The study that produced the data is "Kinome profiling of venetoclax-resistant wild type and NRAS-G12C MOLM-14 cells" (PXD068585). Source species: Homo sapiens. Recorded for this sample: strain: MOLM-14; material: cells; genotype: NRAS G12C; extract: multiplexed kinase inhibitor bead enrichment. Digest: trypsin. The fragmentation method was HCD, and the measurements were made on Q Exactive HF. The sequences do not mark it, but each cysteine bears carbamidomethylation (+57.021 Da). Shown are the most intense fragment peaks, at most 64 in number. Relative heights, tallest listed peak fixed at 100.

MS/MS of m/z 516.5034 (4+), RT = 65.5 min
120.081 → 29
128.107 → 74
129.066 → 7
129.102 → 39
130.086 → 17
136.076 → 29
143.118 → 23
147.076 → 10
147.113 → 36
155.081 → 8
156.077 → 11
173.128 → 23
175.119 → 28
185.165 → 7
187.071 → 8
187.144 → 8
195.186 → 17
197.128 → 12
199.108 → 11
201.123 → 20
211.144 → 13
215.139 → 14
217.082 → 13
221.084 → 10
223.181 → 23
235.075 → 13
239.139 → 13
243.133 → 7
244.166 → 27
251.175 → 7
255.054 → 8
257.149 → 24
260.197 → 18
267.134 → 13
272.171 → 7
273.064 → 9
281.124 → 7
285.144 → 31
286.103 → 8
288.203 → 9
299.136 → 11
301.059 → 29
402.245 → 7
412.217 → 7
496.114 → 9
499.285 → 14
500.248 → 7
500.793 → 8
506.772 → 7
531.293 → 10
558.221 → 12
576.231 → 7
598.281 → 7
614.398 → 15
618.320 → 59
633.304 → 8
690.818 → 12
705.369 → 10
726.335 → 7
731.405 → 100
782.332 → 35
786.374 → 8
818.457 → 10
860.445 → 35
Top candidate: LSPGGSLADAW(+3.99)AHQEGTHPK (confidence 0.35)
Ion assignments:
y1 147.11
y2 244.17
y11²⁺ 633.30
y12²⁺ 690.82
y13²⁺ 726.34
b2 201.12
b5 412.22
y1-H2O 129.10
y1-NH3 130.09
a2 173.13